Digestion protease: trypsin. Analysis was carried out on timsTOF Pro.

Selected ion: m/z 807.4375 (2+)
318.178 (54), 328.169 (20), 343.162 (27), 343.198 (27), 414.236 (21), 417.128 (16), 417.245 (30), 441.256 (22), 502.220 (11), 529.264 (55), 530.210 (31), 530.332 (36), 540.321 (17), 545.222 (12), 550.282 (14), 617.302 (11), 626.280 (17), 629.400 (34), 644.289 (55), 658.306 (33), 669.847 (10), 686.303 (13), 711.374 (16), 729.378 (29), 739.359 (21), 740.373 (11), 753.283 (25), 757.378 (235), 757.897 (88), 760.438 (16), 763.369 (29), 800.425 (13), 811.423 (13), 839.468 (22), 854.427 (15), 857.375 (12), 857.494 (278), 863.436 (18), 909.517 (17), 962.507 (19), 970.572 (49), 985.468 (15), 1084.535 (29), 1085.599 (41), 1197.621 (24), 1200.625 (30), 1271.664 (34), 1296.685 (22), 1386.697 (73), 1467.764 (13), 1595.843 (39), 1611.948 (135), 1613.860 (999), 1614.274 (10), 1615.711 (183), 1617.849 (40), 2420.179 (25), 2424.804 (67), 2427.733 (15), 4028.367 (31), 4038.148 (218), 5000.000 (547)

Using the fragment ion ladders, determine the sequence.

Converting the precursor at m/z 807.4375 (2+) to neutral mass gives 1612.860 Da.

The y ladder begins at 19.018 (water plus a proton) and is read from the C-terminus:
y(n) 318.178: +299.160 = possibly L/I + W (order not shown)
y(n) 417.245: +99.067 = V
y(n) 530.332: +113.087 = L/I
y(n) 629.400: +99.068 = V
y(n) 760.438: +131.038 = M
y(n) 857.494: +97.056 = P
y(n) 970.572: +113.078 = L/I
y(n) 1085.599: +115.027 = D
y(n) 1200.625: +115.026 = D
y(n) 1271.664: +71.039 = A
y(n) 1386.697: +115.033 = D
Last y ion to whole peptide (MH+): 227.17 = possibly K + V (order not shown)

From a start of one proton (1.007), the b ions read from the N-terminal end:
b(n) 343.198: +342.191 = possibly R + W (order not shown)
b(n) 414.236: +71.038 = A
b(n) 529.264: +115.028 = D
b(n) 644.289: +115.025 = D
b(n) 757.378: +113.089 = L/I
b(n) 854.427: +97.049 = P
b(n) 985.468: +131.041 = M
b(n) 1084.535: +99.067 = V
b(n) 1197.621: +113.086 = L/I
b(n) 1296.685: +99.064 = V
b(n) 1467.764: +171.079 = possibly G + N (order not shown)
What remains between the final b ion and the whole peptide (MH+, less water)? 128.09 = K

Partial sequence: (227.17 Da)DADDLPMVLV(171.079 Da)K. L is written for L/I.

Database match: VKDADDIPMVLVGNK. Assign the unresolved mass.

VK weighs 227.163, for the gap of 227.17.
GN weighs 171.064, for the gap of 171.079.
Total: 1612.849 Da calculated, 1612.860 Da from the precursor.

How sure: secure
Peak annotations: y3 318.178, internal-PMV 328.169, b3 343.198, b4 414.236, internal-DADD 417.128, y4 417.245, internal-IPMV 441.256, b5 529.264, y5 530.332, internal-PMVLV 540.321, b6-H2O 626.280, y6 629.400, b6 644.289, a7 729.378, b7-H2O 739.359, b7 757.378, y14(2+) 757.897, y7 760.438, b8 854.427, y8 857.494, y9 970.572, b9 985.468, b10 1084.535, y10 1085.599, b11 1197.621, y11 1200.625, y12 1271.664, b12 1296.685, y13 1386.697, b14 1467.764, prec 1613.860